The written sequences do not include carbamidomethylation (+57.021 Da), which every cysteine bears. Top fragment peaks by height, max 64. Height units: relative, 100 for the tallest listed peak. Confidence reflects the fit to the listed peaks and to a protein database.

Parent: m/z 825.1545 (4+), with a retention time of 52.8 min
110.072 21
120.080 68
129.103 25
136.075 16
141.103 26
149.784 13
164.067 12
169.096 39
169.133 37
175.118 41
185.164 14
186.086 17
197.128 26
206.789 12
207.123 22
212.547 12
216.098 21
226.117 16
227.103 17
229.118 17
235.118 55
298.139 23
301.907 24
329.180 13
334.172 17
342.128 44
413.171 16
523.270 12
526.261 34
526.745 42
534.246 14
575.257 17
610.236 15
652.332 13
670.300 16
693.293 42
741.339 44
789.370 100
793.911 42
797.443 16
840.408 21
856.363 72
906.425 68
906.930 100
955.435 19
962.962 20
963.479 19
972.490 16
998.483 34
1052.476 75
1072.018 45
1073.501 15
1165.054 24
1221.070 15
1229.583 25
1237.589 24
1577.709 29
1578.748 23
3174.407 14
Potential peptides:
  APEDSQLVESVFALPHPQDGKPVYGMSQDR	0.99
Modifications: none | Molecular formula: C144H221N39O48S | Theoretical neutral mass: 3296.5772 Da | Order not fixed by the main ion series: A1-P2, S5-L7, S10-V11, P15-H16, P17-D19, G20-K21, G25-D29
Explained peaks:
m/z 110.072: imm. H
m/z 120.080: imm. F
m/z 136.075: imm. Y
m/z 141.103: a2
m/z 169.096: b2
m/z 169.133: int(PV-CO)
m/z 175.118: y1
m/z 197.128: int(PV)
m/z 207.123: int(PH-CO)
m/z 216.098: int(SQ)
m/z 226.117: int(PQ)
m/z 227.103: int(PE)
m/z 229.118: int(VE)
m/z 235.118: int(PH)
m/z 298.139: b3
m/z 329.180: int(SQL)
m/z 334.172: int(SVF)
m/z 342.128: int(PED)
m/z 413.171: b4
m/z 526.261: int(PQDGK)
m/z 526.745: y9^2
m/z 575.257: int(PHPQD)
m/z 610.236: b6-H2O
m/z 670.300: int(PEDSQL)
m/z 693.293: y6
m/z 741.339: b7
m/z 789.370: y14^2
m/z 840.408: b8
m/z 856.363: y7
m/z 906.425: y16^2
m/z 906.930: y16^2 13C
m/z 955.435: y8
m/z 962.962: y17^2
m/z 998.483: y18^2
m/z 1052.476: y9
m/z 1072.018: y19^2
m/z 1165.054: y21^2
m/z 1221.070: y22-NH3^2
m/z 1229.583: y22^2
m/z 1237.589: y11
m/z 1577.709: y14

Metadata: Proteins were cut into peptides with trypsin. Setup: Q Exactive, HCD.